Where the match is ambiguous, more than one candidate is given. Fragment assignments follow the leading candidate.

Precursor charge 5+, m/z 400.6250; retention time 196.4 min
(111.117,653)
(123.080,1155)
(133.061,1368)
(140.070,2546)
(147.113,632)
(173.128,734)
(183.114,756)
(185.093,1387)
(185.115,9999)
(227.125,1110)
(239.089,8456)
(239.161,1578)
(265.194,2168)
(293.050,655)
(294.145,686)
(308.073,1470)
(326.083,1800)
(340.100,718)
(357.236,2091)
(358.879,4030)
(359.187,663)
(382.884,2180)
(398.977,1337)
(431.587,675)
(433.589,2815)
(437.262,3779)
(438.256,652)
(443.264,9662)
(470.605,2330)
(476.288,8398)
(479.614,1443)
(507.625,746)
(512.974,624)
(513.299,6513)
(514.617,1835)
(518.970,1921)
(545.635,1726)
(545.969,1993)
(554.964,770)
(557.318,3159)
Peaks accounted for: y1 +K at 147.113, y4²⁺ +LRI at 265.194, y8³⁺ at 357.236, y10³⁺ +EE at 443.264, y11³⁺ +V at 476.288, y12³⁺ +Q at 518.970, y13³⁺ +D at 557.318
Putative peptide: ETVDQVEELRRDLRIK
Certainty: 0.90
Molecular formula: C84H147N27O29
Theoretical neutral mass: 1998.0858 Da
Share of listed intensity explained: 29%
Protein match: Cytoplasmic dynein 1 heavy chain 1 (DYNC1H1, Q14204)
Residues: 3210-3225
Measured neutral mass: 1998.089 Da

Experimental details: Sample: Homo sapiens. Sample conditions: material: colorectal tissue, microdissected cells (FFPE); clinical group: adenoma. Protease: trypsin. MS2 fragmentation method: HCD.